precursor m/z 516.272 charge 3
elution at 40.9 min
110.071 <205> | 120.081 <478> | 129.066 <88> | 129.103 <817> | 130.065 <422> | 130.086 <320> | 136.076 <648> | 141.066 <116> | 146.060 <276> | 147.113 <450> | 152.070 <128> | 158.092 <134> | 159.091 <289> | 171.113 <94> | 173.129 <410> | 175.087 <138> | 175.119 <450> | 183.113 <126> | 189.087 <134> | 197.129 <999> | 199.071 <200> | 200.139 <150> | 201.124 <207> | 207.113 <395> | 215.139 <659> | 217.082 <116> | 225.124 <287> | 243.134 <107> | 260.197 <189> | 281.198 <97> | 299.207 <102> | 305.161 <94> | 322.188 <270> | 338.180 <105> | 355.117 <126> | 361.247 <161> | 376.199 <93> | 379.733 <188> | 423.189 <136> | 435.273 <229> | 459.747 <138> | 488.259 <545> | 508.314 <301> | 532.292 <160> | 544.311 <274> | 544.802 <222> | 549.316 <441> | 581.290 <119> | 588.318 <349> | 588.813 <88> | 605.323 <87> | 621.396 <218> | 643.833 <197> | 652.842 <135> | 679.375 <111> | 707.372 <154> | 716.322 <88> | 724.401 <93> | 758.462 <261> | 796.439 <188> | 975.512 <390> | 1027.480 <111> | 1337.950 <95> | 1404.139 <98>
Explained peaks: 147.113 [y(1)], 260.197 [y(2)], 361.247 [y(3)], 508.314 [y(4)], 621.396 [y(5)], 758.462 [y(6)], 379.733 [y(6)(2+)], 459.747 [y(7)(2+)], 975.512 [y(8)], 488.259 [y(8)(2+)], 544.802 [y(9)(2+)], 588.318 [y(10)(2+)], 652.842 [y(11)(2+)], 243.134 [b(2)], 129.103 [y(1)-H2O], 130.086 [y(1)-NH3], 643.833 [y(11)-H2O(2+)], 225.124 [b(2)-H2O], 215.139 [a(2)], 355.117 [GC[+57.0215]H internal], 110.071 [immonium H], 120.081 [immonium F]
ID: ELESLGC[+57.0215]HIFTIK
How sure: very strong
Modifications: carbamidomethylation on C7
Calculated monoisotopic mass: 1545.7861 Da
Matched intensity: 43%
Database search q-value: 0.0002
Source protein: Pyruvate carboxylase (pyc, B0MJ44)

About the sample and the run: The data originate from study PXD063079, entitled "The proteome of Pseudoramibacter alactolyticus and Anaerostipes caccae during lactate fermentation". The study covers Anaerostipes caccae and Pseudoramibacter alactolyticus. Sample details: material: cells; time: mid-exponential phase. The peptides come from proteins digested with trypsin. Spectra were acquired by HCD fragmentation; the instrument was Q Exactive.